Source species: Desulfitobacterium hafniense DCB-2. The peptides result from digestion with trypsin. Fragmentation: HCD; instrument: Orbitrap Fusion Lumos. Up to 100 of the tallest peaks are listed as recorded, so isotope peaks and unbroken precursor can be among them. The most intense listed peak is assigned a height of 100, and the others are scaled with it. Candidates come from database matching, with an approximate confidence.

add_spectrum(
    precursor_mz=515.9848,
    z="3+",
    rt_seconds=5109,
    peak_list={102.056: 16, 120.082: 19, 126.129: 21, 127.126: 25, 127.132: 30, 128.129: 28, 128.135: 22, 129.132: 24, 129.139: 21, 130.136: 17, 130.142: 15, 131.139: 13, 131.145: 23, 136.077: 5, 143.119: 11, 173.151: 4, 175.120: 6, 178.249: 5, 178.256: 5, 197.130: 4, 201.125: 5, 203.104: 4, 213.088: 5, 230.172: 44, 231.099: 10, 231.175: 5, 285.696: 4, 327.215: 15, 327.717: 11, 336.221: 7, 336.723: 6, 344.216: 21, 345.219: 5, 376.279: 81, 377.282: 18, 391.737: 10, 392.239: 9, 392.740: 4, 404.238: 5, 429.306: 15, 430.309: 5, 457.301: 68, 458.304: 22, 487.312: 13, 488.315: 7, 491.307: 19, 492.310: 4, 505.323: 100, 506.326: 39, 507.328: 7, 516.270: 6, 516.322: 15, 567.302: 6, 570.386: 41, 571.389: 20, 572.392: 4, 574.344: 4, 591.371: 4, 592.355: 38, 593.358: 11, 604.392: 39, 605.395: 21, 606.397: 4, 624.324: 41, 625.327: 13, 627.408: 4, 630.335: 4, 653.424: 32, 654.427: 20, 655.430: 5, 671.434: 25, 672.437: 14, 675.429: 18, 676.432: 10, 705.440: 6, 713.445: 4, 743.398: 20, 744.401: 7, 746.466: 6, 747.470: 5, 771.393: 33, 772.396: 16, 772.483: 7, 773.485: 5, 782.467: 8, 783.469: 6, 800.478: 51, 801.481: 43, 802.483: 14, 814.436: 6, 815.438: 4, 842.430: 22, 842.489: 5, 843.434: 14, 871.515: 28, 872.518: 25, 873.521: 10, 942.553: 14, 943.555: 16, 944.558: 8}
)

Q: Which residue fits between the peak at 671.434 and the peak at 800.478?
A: It works out to 129.044, which fits glutamate (E) (residue mass 129.043).

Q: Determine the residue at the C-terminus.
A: Lysine [K].

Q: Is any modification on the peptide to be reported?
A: Yes (a TMT 6/10/11-plex tag on the N-terminus and a TMT 6/10/11-plex tag on K10).

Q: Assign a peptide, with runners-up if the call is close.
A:
1) (tmt)-NIITEAAVEK(tmt)	almost certain, 99%

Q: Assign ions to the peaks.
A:
102.06 → imm E
126.13 → reporter
127.13 → reporter
127.13 → reporter
128.13 → reporter
128.14 → reporter
129.13 → reporter
129.14 → reporter
130.14 → reporter
130.14 → reporter
131.14 → reporter
131.15 → reporter
203.10 → int(TE-28)
213.09 → int(TE-18)
230.17 → intact tag
231.10 → int(TE)
231.18 → intact tag M+1
344.22 → b1
345.22 → b1 M+1
376.28 → y1
377.28 → y1 M+1
429.31 → a2
430.31 → a2 M+1
457.30 → b2
458.30 → b2 M+1
487.31 → y2-18
488.32 → y2-18 M+1
505.32 → y2
506.33 → y2 M+1
507.33 → y2 M+2
570.39 → b3
571.39 → b3 M+1
572.39 → b3 M+2
604.39 → y3
605.40 → y3 M+1
606.40 → y3 M+2
653.42 → b4-18
654.43 → b4-18 M+1
655.43 → b4-18 M+2
671.43 → b4
672.44 → b4 M+1
675.43 → y4
676.43 → y4 M+1
746.47 → y5
747.47 → y5 M+1
772.48 → a5
773.49 → a5 M+1
782.47 → b5-18
783.47 → b5-18 M+1
800.48 → b5
801.48 → b5 M+1
802.48 → b5 M+2
871.52 → b6
872.52 → b6 M+1
873.52 → b6 M+2
942.55 → b7
943.56 → b7 M+1
944.56 → b7 M+2

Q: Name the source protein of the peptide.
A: Serine-type D-Ala-D-Ala carboxypeptidase (Dhaf_2745, B8FWF9), residues 363 to 372.

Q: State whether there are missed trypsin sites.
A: No missed cleavages.

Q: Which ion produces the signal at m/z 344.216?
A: mz=344.216; ion=b1; description=the first residue (N), charge 1+

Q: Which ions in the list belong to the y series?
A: y1, y2, y3, y4 and y5.